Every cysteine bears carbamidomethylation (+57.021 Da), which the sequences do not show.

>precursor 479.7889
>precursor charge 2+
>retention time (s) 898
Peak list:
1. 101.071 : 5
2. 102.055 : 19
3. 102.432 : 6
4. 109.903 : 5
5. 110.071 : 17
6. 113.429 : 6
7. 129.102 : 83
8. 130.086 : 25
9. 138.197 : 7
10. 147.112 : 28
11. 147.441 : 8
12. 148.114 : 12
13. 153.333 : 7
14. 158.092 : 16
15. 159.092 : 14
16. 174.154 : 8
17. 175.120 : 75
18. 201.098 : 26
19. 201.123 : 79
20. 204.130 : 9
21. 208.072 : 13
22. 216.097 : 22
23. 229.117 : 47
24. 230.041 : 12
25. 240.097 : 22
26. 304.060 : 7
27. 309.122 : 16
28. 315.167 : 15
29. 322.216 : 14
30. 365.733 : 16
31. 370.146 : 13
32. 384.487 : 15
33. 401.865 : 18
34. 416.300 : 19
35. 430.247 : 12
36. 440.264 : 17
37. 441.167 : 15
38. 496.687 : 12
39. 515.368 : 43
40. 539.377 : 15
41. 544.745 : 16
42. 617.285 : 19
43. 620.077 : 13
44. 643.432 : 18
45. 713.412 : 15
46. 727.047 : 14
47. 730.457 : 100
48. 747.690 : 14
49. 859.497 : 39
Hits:
  VESQVLKR	firm
Modifications: none | Formula: C41H75N13O13 | Mass error: +2.6 ppm | Intensity explained: 51%
What each peak is: imm Q 101.071 | imm E 102.055 | y1-NH3 158.092 | y1 175.120 | a2 201.123 | int(SQ) 216.097 | b2 229.117 | int(SQV) 315.167 | y5²⁺ 322.216 | y6²⁺ 365.733 | y3 416.300 | y7²⁺ 430.247 | y4 515.368 | y5 643.432 | y6 730.457 | y7 859.497

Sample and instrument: Recorded for this sample: run type: standard. Dissociation method: HCD. No biological sample was used; the peptides were synthesised.